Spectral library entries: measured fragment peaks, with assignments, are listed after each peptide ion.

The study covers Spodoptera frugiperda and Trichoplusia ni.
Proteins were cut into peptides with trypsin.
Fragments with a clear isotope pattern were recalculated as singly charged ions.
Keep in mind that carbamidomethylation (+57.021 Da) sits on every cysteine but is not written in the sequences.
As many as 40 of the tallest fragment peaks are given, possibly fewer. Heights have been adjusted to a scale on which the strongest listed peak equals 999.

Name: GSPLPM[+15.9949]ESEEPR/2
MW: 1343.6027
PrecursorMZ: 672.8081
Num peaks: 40
110.072 69
115.087 92
129.066 61
129.102 82
147.113 83
171.076 107
175.119 97 y1
183.149 292
189.087 95
211.144 96
216.098 47
217.082 189
218.150 65
224.103 311 b3-H2O
230.077 114
242.113 141 b3
245.095 90
272.172 358 y2
284.160 75
327.203 82
342.221 49
345.103 63
418.186 108
446.151 117
482.185 68
533.215 60
597.210 61
617.288 90 y5
664.250 59
721.274 403
746.331 122 y6
785.271 267
829.368 65 y7-CH4SO
834.358 140
893.365 71 y7
898.362 91
926.421 785 y8-CH4SO
949.384 69
990.418 999 y8
1063.427 47
Assignment confidence: 99%